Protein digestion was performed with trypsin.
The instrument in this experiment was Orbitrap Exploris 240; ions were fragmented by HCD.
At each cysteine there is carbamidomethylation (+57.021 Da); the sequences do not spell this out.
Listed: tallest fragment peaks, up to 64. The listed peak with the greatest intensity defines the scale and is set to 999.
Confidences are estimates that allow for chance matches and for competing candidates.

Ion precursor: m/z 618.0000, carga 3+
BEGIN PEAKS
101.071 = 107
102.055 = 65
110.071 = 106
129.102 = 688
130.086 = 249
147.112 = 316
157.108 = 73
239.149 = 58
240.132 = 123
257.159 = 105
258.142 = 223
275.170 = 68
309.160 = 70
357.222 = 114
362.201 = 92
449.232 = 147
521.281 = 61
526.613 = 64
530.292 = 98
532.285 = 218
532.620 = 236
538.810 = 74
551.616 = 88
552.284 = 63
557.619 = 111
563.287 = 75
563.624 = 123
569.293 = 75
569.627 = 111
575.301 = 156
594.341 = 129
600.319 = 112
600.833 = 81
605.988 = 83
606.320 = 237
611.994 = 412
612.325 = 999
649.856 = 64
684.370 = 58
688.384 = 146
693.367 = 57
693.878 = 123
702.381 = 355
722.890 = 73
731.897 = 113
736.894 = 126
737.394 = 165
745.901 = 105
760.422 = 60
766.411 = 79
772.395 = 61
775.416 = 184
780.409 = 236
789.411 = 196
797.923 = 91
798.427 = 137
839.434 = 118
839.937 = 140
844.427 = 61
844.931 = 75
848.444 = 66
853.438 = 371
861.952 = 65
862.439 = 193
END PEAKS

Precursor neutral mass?
M = (m/z − 1.00728) × 3 = 1850.978 Da.

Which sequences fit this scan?
RLSSLRASTSKSESSQK (99%)

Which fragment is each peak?
y1	147.112
y2	275.170
y3	362.201
y4	449.232
y16(2+)	848.444
b3	357.222
b10(2+)	530.292
b11(2+)	594.341
b13(2+)	702.381
b14(2+)	745.901
b15(2+)	789.411
b16(2+)	853.438
y1-18	129.102
y1-17	130.086
y2-18	257.159
y2-17	258.142
y16-18(2+)	839.434
y16-17(2+)	839.937
b13-18(2+)	693.367
b14-18(2+)	736.894
b15-18(2+)	780.409
b16-18(2+)	844.427
b16-17(2+)	844.931
p-18(3+)	611.994
p-17(3+)	612.325
imm Q	101.071
imm E	102.055
b14-18(2+) iso1	737.394

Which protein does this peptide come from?
Small ribosomal subunit protein eS6 (RPS6, P62753), residues 233 to 249.

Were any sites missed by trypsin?
The peptide has 3, after R1, R6 and K11.

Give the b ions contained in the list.
b3, b10, b11, b13, b14, b15 and b16.

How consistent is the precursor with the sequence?
The theoretical value, m/z 618.0009, yields a relative error of -1.5 ppm.